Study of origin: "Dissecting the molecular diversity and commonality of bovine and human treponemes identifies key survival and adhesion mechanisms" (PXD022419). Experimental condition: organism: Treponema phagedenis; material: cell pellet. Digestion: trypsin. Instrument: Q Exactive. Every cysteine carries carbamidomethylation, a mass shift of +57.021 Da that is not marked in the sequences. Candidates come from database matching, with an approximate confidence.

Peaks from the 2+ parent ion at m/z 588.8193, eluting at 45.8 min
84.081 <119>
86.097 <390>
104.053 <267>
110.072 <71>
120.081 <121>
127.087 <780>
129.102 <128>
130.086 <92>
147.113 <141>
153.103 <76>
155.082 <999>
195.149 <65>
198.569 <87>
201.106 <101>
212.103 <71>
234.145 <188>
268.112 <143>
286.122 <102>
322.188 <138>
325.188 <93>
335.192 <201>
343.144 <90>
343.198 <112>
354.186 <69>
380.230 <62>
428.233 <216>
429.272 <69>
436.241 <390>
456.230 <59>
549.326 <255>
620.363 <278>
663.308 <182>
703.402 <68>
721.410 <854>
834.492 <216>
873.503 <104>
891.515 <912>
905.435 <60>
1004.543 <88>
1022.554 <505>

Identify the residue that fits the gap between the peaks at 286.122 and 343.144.
Peak-to-peak difference 57.022; matches glycine (G), residue mass 57.021.

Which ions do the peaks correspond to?
155.082 [b2] | 891.515 [y9] | 721.410 [y7] | 127.087 [a2] | 1022.554 [y10] | 86.097 [Imm-L/I] | 436.241 [y4] | 620.363 [y6] | 104.053 [Imm-M] | 549.326 [y5] | 428.233 [a5] | 834.492 [y8] | 335.192 [y3] | 234.145 [y2] | 268.112 [b3-H2O] | 147.113 [y1] | 129.102 [y1-H2O] | 84.081 [Imm-K-NH3] | 343.198 [internal GLTA] | 873.503 [y9-H2O] | 286.122 [b3] | 130.086 [y1-NH3] | 343.144 [b4] | 1004.543 [y10-H2O] | 703.402 [y7-H2O] | 456.230 [b5]

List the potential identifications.
GPMGLTALTTSK 0.99

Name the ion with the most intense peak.
For m/z 155.082, the assignment is b2: the first 2 residues (GP), charge 1+.

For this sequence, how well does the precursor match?
Computed m/z 588.8183, giving +1.7 ppm error.

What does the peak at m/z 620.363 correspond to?
m/z 620.363 is labelled y6, which refers to the last 6 residues (ALTTSK), charge 1+.